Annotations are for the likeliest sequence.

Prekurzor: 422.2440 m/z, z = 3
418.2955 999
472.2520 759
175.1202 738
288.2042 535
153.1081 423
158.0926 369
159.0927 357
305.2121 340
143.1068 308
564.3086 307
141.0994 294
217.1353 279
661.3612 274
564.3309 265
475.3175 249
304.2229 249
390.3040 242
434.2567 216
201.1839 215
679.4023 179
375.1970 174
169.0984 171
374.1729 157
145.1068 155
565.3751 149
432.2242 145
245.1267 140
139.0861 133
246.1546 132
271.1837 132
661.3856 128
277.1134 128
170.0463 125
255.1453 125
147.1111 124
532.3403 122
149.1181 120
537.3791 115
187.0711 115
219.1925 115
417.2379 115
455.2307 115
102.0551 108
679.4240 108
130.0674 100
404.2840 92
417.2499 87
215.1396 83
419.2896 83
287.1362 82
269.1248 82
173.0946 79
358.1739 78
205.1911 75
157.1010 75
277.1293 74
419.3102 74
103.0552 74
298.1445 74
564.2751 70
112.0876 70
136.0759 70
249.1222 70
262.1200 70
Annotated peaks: y1 +R (175.1202), y2 +L (288.2042), y3 +E (417.2499), y4 +F (564.3086), y5 +P (661.3612), b1 +[iTRAQ8plex]-L (418.2955), b2 +G (475.3175), y1-17 (158.0926), a1 (390.3040), internal-EPF (374.1729), immonium E (102.0551), immonium R-17 (112.0876), intact tag (305.2121)
Top candidate: [iTRAQ8plex]-LGEPFELR, confident, 99%
Modifications: an iTRAQ 8-plex tag on the N-terminus | Molecular formula: C51[13C]7H93N14[15N]O16 | Calculated monoisotopic mass: 1263.7130 Da | Mass error: -2.2 ppm | Explained intensity: 36% | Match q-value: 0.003 | Residues whose order the peaks leave open: none

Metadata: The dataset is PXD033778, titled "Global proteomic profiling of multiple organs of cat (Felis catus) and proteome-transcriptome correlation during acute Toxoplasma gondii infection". The specimen is from Felis catus. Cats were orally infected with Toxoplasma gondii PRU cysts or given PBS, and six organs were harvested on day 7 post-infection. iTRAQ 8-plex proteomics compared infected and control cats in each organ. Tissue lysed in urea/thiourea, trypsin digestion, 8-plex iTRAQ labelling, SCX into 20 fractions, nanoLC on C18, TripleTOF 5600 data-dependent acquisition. Experimental condition: time: 7 days post-infection. Protease used: trypsin. MS instrument: TripleTOF 5600.